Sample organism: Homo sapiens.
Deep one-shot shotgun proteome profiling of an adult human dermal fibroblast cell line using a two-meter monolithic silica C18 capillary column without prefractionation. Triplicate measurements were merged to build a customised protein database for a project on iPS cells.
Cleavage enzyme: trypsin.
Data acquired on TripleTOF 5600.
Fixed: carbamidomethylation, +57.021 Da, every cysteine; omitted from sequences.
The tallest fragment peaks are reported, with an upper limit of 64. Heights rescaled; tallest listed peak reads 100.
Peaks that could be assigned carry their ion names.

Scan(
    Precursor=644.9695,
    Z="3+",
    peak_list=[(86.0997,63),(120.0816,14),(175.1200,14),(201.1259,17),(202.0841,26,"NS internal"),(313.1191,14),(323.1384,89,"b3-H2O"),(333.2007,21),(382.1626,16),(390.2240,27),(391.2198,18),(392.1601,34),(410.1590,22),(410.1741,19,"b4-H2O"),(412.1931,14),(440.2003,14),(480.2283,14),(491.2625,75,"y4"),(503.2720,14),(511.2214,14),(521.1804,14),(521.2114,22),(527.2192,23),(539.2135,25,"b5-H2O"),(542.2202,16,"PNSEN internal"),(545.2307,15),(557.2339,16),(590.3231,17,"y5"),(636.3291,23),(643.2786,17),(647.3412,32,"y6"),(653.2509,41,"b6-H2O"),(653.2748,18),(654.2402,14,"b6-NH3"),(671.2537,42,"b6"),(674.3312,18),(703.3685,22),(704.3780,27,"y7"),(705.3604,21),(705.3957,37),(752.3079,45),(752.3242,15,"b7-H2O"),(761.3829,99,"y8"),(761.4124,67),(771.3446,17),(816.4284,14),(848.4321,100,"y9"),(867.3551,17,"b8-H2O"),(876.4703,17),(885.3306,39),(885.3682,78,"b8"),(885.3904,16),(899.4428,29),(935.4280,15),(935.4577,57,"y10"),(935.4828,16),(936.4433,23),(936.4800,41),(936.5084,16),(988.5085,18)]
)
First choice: EPNSENVDISSGGGVTGWK
Estimated confidence: 99%
Other contenders: none
Modified residues: none | Formula: C81H125N23O32 | Mass error: +0.3 ppm | Source protein: Ras-related protein Rab-10 (RAB10, P61026) | Residues: 178-196 | Taxon: Homo sapiens